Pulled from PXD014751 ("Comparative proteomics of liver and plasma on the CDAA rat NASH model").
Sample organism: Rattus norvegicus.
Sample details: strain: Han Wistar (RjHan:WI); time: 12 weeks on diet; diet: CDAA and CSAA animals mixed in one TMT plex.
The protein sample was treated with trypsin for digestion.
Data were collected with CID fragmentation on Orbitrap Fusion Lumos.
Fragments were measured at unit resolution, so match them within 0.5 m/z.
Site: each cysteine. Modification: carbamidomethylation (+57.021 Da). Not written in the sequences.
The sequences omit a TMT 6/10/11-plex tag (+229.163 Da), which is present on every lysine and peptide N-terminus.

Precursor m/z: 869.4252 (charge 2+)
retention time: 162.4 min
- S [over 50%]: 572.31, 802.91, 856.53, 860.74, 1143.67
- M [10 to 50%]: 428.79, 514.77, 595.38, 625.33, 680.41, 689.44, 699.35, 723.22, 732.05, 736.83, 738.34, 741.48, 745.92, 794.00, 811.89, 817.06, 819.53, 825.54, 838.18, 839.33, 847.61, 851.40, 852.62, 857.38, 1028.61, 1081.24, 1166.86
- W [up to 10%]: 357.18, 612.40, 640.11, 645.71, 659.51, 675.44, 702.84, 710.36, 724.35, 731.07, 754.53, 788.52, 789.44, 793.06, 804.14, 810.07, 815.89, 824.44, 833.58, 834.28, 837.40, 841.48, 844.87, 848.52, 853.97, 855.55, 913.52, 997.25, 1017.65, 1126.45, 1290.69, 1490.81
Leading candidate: RLLEDGDDFSLND - 99%
Mods: only the fixed ones | Elemental formula: C71[13C]4H117N18[15N]O28 | Calculated monoisotopic mass: 1736.8420 Da | Precursor mass error: -3.5 ppm | Bond coverage: 10 of 12 | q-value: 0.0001 | Protein: Keratin, type I cytoskeletal 18 (Krt18, Q5BJY9) | Species: Rattus norvegicus | Termini: one end was not made by the enzyme | Order taken from the database: R1-L3
Assigned peaks:
572.31: b8(2+)
595.38: y5 or b3-NH3
612.40: b3
689.44: b10(2+)
710.36: y6
741.48: b4
745.92: b11(2+)
802.91: b12(2+)
825.54: y7
856.53: b5
857.38: b5 13C
860.74: prec-H2O(2+)
913.52: b6
997.25: y9
1028.61: b7
1126.45: y10
1143.67: b8
1290.69: b9
1490.81: b11